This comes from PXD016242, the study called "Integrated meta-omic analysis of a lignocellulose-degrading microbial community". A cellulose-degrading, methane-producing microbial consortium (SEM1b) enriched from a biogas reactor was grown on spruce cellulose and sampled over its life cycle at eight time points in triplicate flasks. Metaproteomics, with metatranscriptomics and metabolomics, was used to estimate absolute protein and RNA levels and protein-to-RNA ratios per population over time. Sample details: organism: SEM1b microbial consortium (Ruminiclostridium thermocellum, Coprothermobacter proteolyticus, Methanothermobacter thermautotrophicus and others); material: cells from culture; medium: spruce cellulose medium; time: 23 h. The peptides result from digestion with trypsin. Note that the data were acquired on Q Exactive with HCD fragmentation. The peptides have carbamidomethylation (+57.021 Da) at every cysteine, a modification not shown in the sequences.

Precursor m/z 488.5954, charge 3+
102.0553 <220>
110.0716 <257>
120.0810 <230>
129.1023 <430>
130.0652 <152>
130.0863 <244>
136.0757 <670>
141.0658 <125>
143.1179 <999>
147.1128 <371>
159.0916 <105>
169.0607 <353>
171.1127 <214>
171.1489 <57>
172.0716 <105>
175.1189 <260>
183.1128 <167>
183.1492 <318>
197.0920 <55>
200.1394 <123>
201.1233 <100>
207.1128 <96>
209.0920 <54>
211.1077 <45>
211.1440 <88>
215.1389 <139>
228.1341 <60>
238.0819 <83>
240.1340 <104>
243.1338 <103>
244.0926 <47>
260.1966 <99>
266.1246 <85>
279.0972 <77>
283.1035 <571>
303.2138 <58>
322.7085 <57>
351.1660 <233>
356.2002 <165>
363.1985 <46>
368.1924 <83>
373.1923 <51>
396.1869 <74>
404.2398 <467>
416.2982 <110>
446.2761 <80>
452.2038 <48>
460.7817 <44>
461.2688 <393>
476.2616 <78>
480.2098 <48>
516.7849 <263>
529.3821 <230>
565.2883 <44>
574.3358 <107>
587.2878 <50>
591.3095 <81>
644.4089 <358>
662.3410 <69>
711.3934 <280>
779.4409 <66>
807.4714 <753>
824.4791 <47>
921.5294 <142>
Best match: EGNLEPIHQWLK
Chance of being right: 0.99
Other possibilities: none close
Elemental formula: C67H102N18O19
Monoisotopic mass: 1462.7569 Da
Explained intensity: 38%
Backbone bonds with an ion: 7 of 11
Protein: Metal-dependent carboxypeptidase (ctaQ, B5Y9R3)
Residues: 438-449
Taxon: Coprothermobacter proteolyticus
Residues the ladder does not order: E1-E5
Ions assigned:
102.0553 <220> "a1"
110.0716 <257> "imm H"
120.0810 <230> "?"
129.1023 <430> "y1-H2O"
130.0652 <152> "?"
130.0863 <244> "y1-NH3"
136.0757 <670> "?"
141.0658 <125> "?"
143.1179 <999> "?"
147.1128 <371> "y1"
159.0916 <105> "imm W"
169.0607 <353> "b2-H2O"
171.1127 <214> "?"
171.1489 <57> "?"
172.0716 <105> "?"
175.1189 <260> "?"
183.1128 <167> "?"
183.1492 <318> "?"
197.0920 <55> "?"
200.1394 <123> "?"
201.1233 <100> "?"
207.1128 <96> "?"
209.0920 <54> "?"
211.1077 <45> "?"
211.1440 <88> "?"
215.1389 <139> "?"
228.1341 <60> "?"
238.0819 <83> "?"
240.1340 <104> "?"
243.1338 <103> "?"
244.0926 <47> "?"
260.1966 <99> "y2"
266.1246 <85> "?"
279.0972 <77> "?"
283.1035 <571> "b3-H2O"
303.2138 <58> "?"
322.7085 <57> "?"
351.1660 <233> "?"
356.2002 <165> "y5++"
363.1985 <46> "?"
368.1924 <83> "?"
373.1923 <51> "?"
396.1869 <74> "b4-H2O"
404.2398 <467> "?"
416.2982 <110> "?"
446.2761 <80> "y3"
452.2038 <48> "internal HQW"
460.7817 <44> "?"
461.2688 <393> "y7++"
476.2616 <78> "internal PIHQ"
480.2098 <48> "?"
516.7849 <263> "y8-H2O++"
529.3821 <230> "?"
565.2883 <44> "internal IHQW"
574.3358 <107> "y4"
587.2878 <50> "?"
591.3095 <81> "?"
644.4089 <358> "?"
662.3410 <69> "internal PIHQW"
711.3934 <280> "y5"
779.4409 <66> "?"
807.4714 <753> "?"
824.4791 <47> "y6"
921.5294 <142> "y7"